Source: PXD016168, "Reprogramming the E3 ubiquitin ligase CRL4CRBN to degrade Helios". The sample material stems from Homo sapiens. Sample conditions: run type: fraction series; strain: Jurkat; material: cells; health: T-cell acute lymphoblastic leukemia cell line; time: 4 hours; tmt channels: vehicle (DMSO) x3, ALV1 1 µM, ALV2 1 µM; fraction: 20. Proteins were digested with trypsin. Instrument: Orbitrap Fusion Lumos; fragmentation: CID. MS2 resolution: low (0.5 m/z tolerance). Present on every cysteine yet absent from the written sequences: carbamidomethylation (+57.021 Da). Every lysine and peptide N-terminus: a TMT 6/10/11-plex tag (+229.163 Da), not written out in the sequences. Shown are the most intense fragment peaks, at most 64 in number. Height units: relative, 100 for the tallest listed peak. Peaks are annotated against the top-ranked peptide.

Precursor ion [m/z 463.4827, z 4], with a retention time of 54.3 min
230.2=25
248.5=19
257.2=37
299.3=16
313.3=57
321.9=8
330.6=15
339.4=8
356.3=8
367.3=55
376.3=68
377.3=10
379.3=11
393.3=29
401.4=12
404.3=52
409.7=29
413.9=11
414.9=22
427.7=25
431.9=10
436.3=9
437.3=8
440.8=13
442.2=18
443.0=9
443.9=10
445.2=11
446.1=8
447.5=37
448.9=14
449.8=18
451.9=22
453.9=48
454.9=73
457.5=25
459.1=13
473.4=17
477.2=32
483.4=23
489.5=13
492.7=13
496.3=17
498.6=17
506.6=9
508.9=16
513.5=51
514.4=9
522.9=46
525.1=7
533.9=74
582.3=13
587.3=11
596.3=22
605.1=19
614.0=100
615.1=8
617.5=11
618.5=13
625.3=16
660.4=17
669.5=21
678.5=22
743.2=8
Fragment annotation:
| m/z | ion |
|---|---|
| 376.3 | y1 |
| 513.5 | y2 |
| 257.2 | y2++ |
| 660.4 | y3 |
| 404.3 | y4++ |
| 453.9 | y5++ |
| 533.9 | y6++ |
| 356.3 | y6+++ |
| 614.0 | y7++ |
| 678.5 | y8++ |
| 743.2 | y9++ |
| 367.3 | b1 |
| 625.3 | b3 |
| 313.3 | b3++ |
| 393.3 | b4++ |
| 473.4 | b5++ |
| 522.9 | b6++ |
| 596.3 | b7++ |
| 377.3 | y1 isotope |
| 514.4 | y2 isotope |
ID: HEECCVFFHK
Confidence in the match: 99%
Other possibilities: none
PTMs: only the fixed ones
Chemical formula: C77[13C]8H125N19[15N]2O21S2
Share of listed intensity explained: 50%
Bond coverage: 9 of 9
Stretches of unproven order: none